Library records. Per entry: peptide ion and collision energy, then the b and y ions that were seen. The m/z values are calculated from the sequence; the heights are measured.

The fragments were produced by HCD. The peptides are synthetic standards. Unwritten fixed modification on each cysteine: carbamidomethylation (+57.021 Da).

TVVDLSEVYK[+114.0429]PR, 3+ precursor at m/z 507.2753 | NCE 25
mass_to_charge 175.1190; intensity 2.0; annotation y1 | mass_to_charge 201.1234; intensity 56.0; annotation b2 | mass_to_charge 257.6584; intensity 3.0; annotation y3++ | mass_to_charge 272.1717; intensity 52.0; annotation y2 | mass_to_charge 300.1918; intensity 5.0; annotation b3 |
mass_to_charge 339.1901; intensity 15.0; annotation y4++ | mass_to_charge 388.7243; intensity 10.0; annotation y5++ | mass_to_charge 415.2187; intensity 9.0; annotation b4 | mass_to_charge 453.2456; intensity 2.0; annotation y6++ | mass_to_charge 496.7616; intensity 6.0; annotation y7++ |
mass_to_charge 514.3096; intensity 38.0; annotation y3 | mass_to_charge 528.3028; intensity 6.0; annotation b5 | mass_to_charge 553.3036; intensity 15.0; annotation y8++ | mass_to_charge 610.8171; intensity 10.0; annotation y9++ | mass_to_charge 615.3348; intensity 6.0; annotation b6 |
mass_to_charge 660.3513; intensity 64.0; annotation y10++ | mass_to_charge 677.3729; intensity 100.0; annotation y4 | mass_to_charge 744.3774; intensity 10.0; annotation b7 | mass_to_charge 776.4413; intensity 36.0; annotation y5 | mass_to_charge 843.4458; intensity 3.0; annotation b8 |
mass_to_charge 905.4839; intensity 23.0; annotation y6 | mass_to_charge 992.5160; intensity 26.0; annotation y7 | mass_to_charge 1105.6000; intensity 4.0; annotation y8 | mass_to_charge 1220.6270; intensity 2.0; annotation y9

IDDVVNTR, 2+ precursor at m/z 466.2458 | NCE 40
mass_to_charge 175.1190; intensity 41.0; annotation y1 | mass_to_charge 229.1183; intensity 28.0; annotation b2 | mass_to_charge 276.1666; intensity 17.0; annotation y2 | mass_to_charge 344.1452; intensity 35.0; annotation b3 | mass_to_charge 390.2096; intensity 31.0; annotation y3 |
mass_to_charge 489.2780; intensity 78.0; annotation y4 | mass_to_charge 588.3464; intensity 100.0; annotation y5 | mass_to_charge 703.3734; intensity 90.0; annotation y6 | mass_to_charge 818.4003; intensity 98.0; annotation y7

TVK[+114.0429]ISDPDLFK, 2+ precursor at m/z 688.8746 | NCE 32
mass_to_charge 147.1128; intensity 12.0; annotation y1 | mass_to_charge 201.1234; intensity 12.0; annotation b2 | mass_to_charge 294.1812; intensity 18.0; annotation y2 | mass_to_charge 407.2653; intensity 13.0; annotation y3 | mass_to_charge 443.2613; intensity 40.0; annotation b3 |
mass_to_charge 522.2922; intensity 2.0; annotation y4 | mass_to_charge 556.3453; intensity 6.0; annotation b4 | mass_to_charge 588.8166; intensity 37.0; annotation y9++ | mass_to_charge 619.3450; intensity 100.0; annotation y5 | mass_to_charge 638.3508; intensity 4.0; annotation y10++ |
mass_to_charge 643.3774; intensity 1.0; annotation b5 | mass_to_charge 734.3719; intensity 9.0; annotation y6 | mass_to_charge 758.4043; intensity 4.0; annotation b6 | mass_to_charge 821.4039; intensity 63.0; annotation y7 | mass_to_charge 934.4880; intensity 55.0; annotation y8 |
mass_to_charge 970.4840; intensity 2.0; annotation b8 | mass_to_charge 1083.5681; intensity 1.0; annotation b9 | mass_to_charge 1176.6259; intensity 24.0; annotation y9

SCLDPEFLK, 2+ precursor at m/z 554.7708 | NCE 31
mass_to_charge 147.1128; intensity 7.0; annotation y1 | mass_to_charge 248.0699; intensity 56.0; annotation b2 | mass_to_charge 260.1969; intensity 5.0; annotation y2 | mass_to_charge 317.1840; intensity 1.0; annotation y5++ | mass_to_charge 361.1540; intensity 4.0; annotation b3 |
mass_to_charge 407.2653; intensity 13.0; annotation y3 | mass_to_charge 476.1810; intensity 4.0; annotation b4 | mass_to_charge 511.2548; intensity 5.0; annotation y8++ | mass_to_charge 536.3079; intensity 2.0; annotation y4 | mass_to_charge 633.3607; intensity 100.0; annotation y5 |
mass_to_charge 748.3876; intensity 32.0; annotation y6 | mass_to_charge 849.3447; intensity 1.0; annotation b7 | mass_to_charge 861.4716; intensity 49.0; annotation y7

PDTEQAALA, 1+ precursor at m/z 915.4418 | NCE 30
mass_to_charge 203.1390; intensity 3.0; annotation y2 | mass_to_charge 213.0870; intensity 36.0; annotation b2 | mass_to_charge 274.1761; intensity 1.0; annotation y3 | mass_to_charge 314.1347; intensity 66.0; annotation b3 | mass_to_charge 443.1772; intensity 85.0; annotation b4 |
mass_to_charge 473.2718; intensity 5.0; annotation y5 | mass_to_charge 571.2358; intensity 90.0; annotation b5 | mass_to_charge 642.2729; intensity 89.0; annotation b6 | mass_to_charge 713.3101; intensity 100.0; annotation b7 | mass_to_charge 826.3941; intensity 26.0; annotation b8

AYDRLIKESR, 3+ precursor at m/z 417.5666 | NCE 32
mass_to_charge 175.1190; intensity 86.0; annotation y1 | mass_to_charge 262.1510; intensity 61.0; annotation y2 | mass_to_charge 391.1936; intensity 44.0; annotation y3 | mass_to_charge 451.2825; intensity 29.0; annotation y7++ | mass_to_charge 506.2358; intensity 32.0; annotation b4 |
mass_to_charge 508.7960; intensity 67.0; annotation y8++ | mass_to_charge 519.2885; intensity 44.0; annotation y4 | mass_to_charge 590.3276; intensity 100.0; annotation y9++ | mass_to_charge 619.3198; intensity 26.0; annotation b5 | mass_to_charge 632.3726; intensity 11.0; annotation y5 |
mass_to_charge 745.4567; intensity 9.0; annotation y6

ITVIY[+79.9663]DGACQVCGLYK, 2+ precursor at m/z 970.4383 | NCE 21
mass_to_charge 147.1128; intensity 22.0; annotation y1 | mass_to_charge 215.1390; intensity 6.0; annotation b2 | mass_to_charge 310.1761; intensity 42.0; annotation y2 | mass_to_charge 314.2074; intensity 32.0; annotation b3 | mass_to_charge 427.2915; intensity 34.0; annotation b4 |
mass_to_charge 480.2816; intensity 37.0; annotation y4 | mass_to_charge 640.3123; intensity 61.0; annotation y5 | mass_to_charge 670.3212; intensity 53.0; annotation b5 | mass_to_charge 739.3807; intensity 26.0; annotation y6 | mass_to_charge 757.2962; intensity 11.0; annotation y12++ |
mass_to_charge 785.3481; intensity 39.0; annotation b6 | mass_to_charge 813.8383; intensity 100.0; annotation y13++ | mass_to_charge 842.3696; intensity 6.0; annotation b7 | mass_to_charge 863.3724; intensity 98.0; annotation y14++ | mass_to_charge 867.4393; intensity 25.0; annotation y7 |
mass_to_charge 913.4067; intensity 18.0; annotation b8 | mass_to_charge 913.8963; intensity 21.0; annotation y15++ | mass_to_charge 1027.4700; intensity 48.0; annotation y8 | mass_to_charge 1073.4374; intensity 12.0; annotation b9 | mass_to_charge 1098.5071; intensity 22.0; annotation y9 |
mass_to_charge 1155.5286; intensity 58.0; annotation y10 | mass_to_charge 1201.4958; intensity 12.0; annotation b10 | mass_to_charge 1270.5554; intensity 84.0; annotation y11 | mass_to_charge 1300.5643; intensity 30.0; annotation b11 | mass_to_charge 1460.5950; intensity 12.0; annotation b12 |
mass_to_charge 1513.5851; intensity 80.0; annotation y12 | mass_to_charge 1630.7004; intensity 13.0; annotation b14

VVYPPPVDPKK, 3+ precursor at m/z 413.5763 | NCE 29
mass_to_charge 147.1128; intensity 12.0; annotation y1 | mass_to_charge 186.6339; intensity 16.0; annotation y3++ | mass_to_charge 199.1441; intensity 36.0; annotation b2 | mass_to_charge 275.2078; intensity 4.0; annotation y2 | mass_to_charge 342.2080; intensity 5.0; annotation y6++ |
mass_to_charge 362.2074; intensity 5.0; annotation b3 | mass_to_charge 372.2605; intensity 72.0; annotation y3 | mass_to_charge 390.7343; intensity 38.0; annotation y7++ | mass_to_charge 439.2607; intensity 54.0; annotation y8++ | mass_to_charge 459.2602; intensity 9.0; annotation b4 |
mass_to_charge 487.2875; intensity 7.0; annotation y4 | mass_to_charge 520.7924; intensity 5.0; annotation y9++ | mass_to_charge 556.3130; intensity 6.0; annotation b5 | mass_to_charge 586.3559; intensity 5.0; annotation y5 | mass_to_charge 653.3657; intensity 2.0; annotation b6 |
mass_to_charge 683.4086; intensity 34.0; annotation y6 | mass_to_charge 780.4614; intensity 100.0; annotation y7 | mass_to_charge 877.5142; intensity 11.0; annotation y8